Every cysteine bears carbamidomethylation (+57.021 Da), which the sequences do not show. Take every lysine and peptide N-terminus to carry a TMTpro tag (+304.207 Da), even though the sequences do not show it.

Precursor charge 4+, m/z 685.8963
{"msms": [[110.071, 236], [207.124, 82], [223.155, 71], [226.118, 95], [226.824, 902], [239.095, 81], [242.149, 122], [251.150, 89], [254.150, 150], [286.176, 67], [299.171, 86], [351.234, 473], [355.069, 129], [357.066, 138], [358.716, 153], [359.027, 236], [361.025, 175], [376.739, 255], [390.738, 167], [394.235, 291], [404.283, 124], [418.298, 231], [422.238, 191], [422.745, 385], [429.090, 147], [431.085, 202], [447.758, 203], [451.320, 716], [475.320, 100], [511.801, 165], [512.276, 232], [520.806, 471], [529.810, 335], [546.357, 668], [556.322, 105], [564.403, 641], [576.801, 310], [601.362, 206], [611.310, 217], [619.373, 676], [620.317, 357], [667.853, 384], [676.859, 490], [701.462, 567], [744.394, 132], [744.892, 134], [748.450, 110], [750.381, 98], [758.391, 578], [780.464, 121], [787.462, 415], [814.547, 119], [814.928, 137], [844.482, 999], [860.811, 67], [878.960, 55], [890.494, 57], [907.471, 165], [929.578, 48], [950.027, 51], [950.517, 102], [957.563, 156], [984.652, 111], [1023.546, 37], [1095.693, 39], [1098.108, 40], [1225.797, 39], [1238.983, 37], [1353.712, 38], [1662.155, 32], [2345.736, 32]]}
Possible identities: {"LQPHNEESLYLQGLIHLK": 0.99}
Matched intensity: 48% | Cleavages seen: 16 of 17 | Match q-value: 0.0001 | Neutral mass: 2739.556 Da
Annotated peaks:
H immonium: 110.07
internal-IH-CO: 223.16
internal-QP: 226.12
internal-LQ: 242.15
internal-IH: 251.15
internal-LQG: 299.17
y3++: 351.23
b4++: 390.74
b1: 418.30
b5++: 447.76
y1: 451.32
b6++: 512.28
b2: 546.36
y2: 564.40
b7++: 576.80
b8-H2O++: 611.31
b8++: 620.32
b9-H2O++: 667.85
b9++: 676.86
y3: 701.46
b10++: 758.39
b4: 780.46
y4: 814.55
b11++: 814.93
b12++: 878.96
b13++: 907.47
y6: 984.65
b6: 1023.55
y16++: 1098.11
y8: 1225.80

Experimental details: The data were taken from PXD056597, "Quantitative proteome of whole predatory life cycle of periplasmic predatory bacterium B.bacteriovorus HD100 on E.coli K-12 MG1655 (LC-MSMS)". The material is from Bdellovibrio bacteriovorus HD100. Recorded for this sample: strain: HD100 and K-12 MG1655; material: cell pellet; genotype: wild type; medium: Ca/HEPES buffer. Proteins were subjected to digestion with trypsin. The experiment used Orbitrap Fusion Lumos as its mass spectrometer.